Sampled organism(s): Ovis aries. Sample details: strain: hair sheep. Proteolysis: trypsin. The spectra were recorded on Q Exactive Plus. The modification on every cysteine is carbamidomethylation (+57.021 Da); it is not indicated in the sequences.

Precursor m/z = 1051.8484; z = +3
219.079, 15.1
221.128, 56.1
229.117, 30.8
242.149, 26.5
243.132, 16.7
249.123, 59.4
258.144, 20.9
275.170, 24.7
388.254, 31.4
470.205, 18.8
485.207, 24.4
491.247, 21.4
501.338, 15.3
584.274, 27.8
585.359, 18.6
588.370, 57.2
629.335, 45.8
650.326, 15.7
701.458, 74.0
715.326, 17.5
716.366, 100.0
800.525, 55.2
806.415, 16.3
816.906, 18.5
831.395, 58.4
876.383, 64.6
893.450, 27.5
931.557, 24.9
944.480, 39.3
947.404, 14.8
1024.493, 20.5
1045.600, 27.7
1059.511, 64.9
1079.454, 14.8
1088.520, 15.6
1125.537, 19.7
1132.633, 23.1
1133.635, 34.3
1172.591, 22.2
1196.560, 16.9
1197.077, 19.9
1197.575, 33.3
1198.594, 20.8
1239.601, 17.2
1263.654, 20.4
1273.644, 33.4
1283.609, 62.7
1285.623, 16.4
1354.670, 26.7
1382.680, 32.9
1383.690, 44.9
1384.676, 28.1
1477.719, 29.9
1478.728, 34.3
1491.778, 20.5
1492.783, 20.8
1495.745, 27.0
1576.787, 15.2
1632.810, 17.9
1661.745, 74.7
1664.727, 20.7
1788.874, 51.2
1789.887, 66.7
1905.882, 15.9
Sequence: TFLEWVTDSGTKPDVGFTLDIDSPATQGR
Match probability: 0.90
Modified residues: none | Theoretical neutral mass: 3152.5302 Da | Mass error: -2.2 ppm | Intensity explained: 34% | Protein: Lipase E, hormone sensitive type (LIPE, A0AC11D7M7) | Residues whose order the peaks leave open: T1-F2, L3-E4, W5-K12, P13-D14, G16-F17, P24-R29
Peaks accounted for: [(221.128, "a2"), (249.123, "b2"), (491.247, "b4"), (629.335, "y6"), (716.366, "y7"), (831.395, "y8"), (944.480, "y9"), (1059.511, "y10"), (1172.591, "y11"), (1273.644, "y12"), (1477.719, "y14"), (1478.728, "y14 M+1"), (1576.787, "y15"), (1788.874, "y17"), (1789.887, "y17 M+1")]